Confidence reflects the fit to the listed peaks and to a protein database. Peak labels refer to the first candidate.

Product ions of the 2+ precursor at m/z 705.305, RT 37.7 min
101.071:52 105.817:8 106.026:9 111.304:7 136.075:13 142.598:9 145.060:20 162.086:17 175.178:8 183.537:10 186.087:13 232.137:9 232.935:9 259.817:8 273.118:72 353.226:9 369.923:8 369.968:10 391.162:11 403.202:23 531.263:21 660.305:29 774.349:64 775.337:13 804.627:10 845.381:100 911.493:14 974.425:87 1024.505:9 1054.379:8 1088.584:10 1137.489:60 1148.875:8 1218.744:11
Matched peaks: imm. Q = 101.07; imm. Y = 136.08; b(2) = 145.06; GQ internal = 186.09; y(2) = 232.14; b(3) = 273.12; y(4) = 403.20; y(5) = 531.26; y(6) = 660.31; y(7) = 774.35; y(8) = 845.38; y(9) = 974.43; y(10) = 1137.49
What it could be:
1. SGQYEANEQGNGR: 0.99
Elemental formula: C55H84N20O24 | Theoretical neutral mass: 1408.5967 Da | Bonds covered: 9 of 12 | Taxon: Homo sapiens | Measured neutral mass: 1408.595 Da

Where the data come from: Derived from Homo sapiens. Digest: trypsin. Tandem mass spectra were obtained by HCD.